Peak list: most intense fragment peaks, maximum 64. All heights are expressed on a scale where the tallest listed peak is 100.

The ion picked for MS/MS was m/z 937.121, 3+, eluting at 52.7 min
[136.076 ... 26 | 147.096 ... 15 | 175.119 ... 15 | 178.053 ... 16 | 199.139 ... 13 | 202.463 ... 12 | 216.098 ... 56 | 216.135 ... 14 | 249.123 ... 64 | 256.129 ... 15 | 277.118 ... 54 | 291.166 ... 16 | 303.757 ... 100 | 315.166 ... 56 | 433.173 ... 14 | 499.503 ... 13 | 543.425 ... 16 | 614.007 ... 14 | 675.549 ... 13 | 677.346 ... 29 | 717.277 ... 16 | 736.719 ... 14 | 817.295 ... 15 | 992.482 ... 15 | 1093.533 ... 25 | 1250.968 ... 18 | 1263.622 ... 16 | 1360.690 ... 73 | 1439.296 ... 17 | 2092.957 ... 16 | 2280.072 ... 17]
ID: FESSLYSQEYSKPAVTSLN[Deamidated]GLSEGSK
Assignment confidence: 85%
Next best: n/a
Modifications: deamidation on N19; Explained intensity: 49%; Bonds covered: 7 of 25; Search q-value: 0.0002; Protein: Microtubule associated protein 1B (MAP1B, A0A9L0TGU3); Order not shown by the fragments: F1-E2, S3-K12, A14-V15, S17-N19, G20-E23, G24-K26
Ions assigned:
[136.076 ... 26 "immonium Y" | 147.096 ... 15 "unknown" | 175.119 ... 15 "unknown" | 178.053 ... 16 "unknown" | 199.139 ... 13 "unknown" | 202.463 ... 12 "unknown" | 216.098 ... 56 "int. SQ" | 216.135 ... 14 "y2-18" | 249.123 ... 64 "a2" | 256.129 ... 15 "unknown" | 277.118 ... 54 "b2" | 291.166 ... 16 "y3" | 303.757 ... 100 "unknown" | 315.166 ... 56 "unknown" | 433.173 ... 14 "b4-18" | 499.503 ... 13 "unknown" | 543.425 ... 16 "unknown" | 614.007 ... 14 "unknown" | 675.549 ... 13 "unknown" | 677.346 ... 29 "y7" | 717.277 ... 16 "unknown" | 736.719 ... 14 "unknown" | 817.295 ... 15 "unknown" | 992.482 ... 15 "y10" | 1093.533 ... 25 "y11" | 1250.968 ... 18 "unknown" | 1263.622 ... 16 "y13" | 1360.690 ... 73 "y14" | 1439.296 ... 17 "unknown" | 2092.957 ... 16 "unknown" | 2280.072 ... 17 "unknown"]

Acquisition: The sample comes from Equus caballus. Sample conditions: material: dental pulp of cheek tooth; extract: guanidine hydrochloride extract. Digested with trypsin. Mass spectrometer: Q Exactive HF.